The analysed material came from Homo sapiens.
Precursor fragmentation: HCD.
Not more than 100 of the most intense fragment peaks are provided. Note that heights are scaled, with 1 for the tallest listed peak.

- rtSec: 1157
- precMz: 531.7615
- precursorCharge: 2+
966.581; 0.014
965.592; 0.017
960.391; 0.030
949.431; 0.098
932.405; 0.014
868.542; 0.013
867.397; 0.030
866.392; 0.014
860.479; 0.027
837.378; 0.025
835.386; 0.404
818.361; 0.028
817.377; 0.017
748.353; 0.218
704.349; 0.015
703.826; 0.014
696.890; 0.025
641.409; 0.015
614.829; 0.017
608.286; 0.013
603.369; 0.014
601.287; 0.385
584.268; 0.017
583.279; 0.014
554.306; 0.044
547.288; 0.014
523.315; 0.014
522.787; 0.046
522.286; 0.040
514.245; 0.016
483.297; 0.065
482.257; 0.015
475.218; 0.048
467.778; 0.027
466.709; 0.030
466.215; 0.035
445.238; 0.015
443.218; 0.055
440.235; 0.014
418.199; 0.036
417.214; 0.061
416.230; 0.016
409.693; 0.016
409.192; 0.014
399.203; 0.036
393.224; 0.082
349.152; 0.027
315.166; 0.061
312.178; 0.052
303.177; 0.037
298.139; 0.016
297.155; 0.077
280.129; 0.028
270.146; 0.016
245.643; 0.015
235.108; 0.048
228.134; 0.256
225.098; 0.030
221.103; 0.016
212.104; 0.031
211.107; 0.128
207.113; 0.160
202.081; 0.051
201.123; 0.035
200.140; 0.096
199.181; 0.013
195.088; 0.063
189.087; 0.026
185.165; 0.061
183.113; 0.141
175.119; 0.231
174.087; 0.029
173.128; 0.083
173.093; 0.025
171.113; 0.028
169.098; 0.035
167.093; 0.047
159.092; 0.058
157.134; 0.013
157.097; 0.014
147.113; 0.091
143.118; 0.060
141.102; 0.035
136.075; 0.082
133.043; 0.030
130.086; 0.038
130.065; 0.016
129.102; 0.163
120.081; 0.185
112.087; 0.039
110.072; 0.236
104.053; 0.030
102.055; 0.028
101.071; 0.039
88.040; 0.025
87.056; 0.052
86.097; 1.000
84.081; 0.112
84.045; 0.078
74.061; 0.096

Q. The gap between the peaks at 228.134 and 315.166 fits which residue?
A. The separation is 87.032, consistent with serine (S) at residue mass 87.032.

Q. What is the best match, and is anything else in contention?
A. LNSFASMHR
Confidence: 99%

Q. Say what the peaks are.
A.
immonium L/I: 86.097
immonium N: 87.056
immonium M: 104.053
immonium H: 110.072
immonium R-NH3: 112.087
immonium F: 120.081
int. NS-CO: 174.087
y1: 175.119
a2: 200.140
int. NS: 202.081
int. SF-CO: 207.113
b2-NH3: 211.107
b2: 228.134
int. SF: 235.108
b3-H2O: 297.155
b3-NH3: 298.139
y2: 312.178
b3: 315.166
int. NSF: 349.152
y7-H2O^2: 409.192
y7^2: 418.199
y3: 443.218
y8-H2O^2: 466.215
y8-NH3^2: 466.709
y8^2: 475.218
y5-H2O: 583.279
y5: 601.287
y6: 748.353
y7-H2O: 817.377
y7-NH3: 818.361
y7: 835.386
y8-NH3: 932.405
y8: 949.431

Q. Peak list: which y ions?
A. y1, y2, y3, y5, y6, y7 and y8.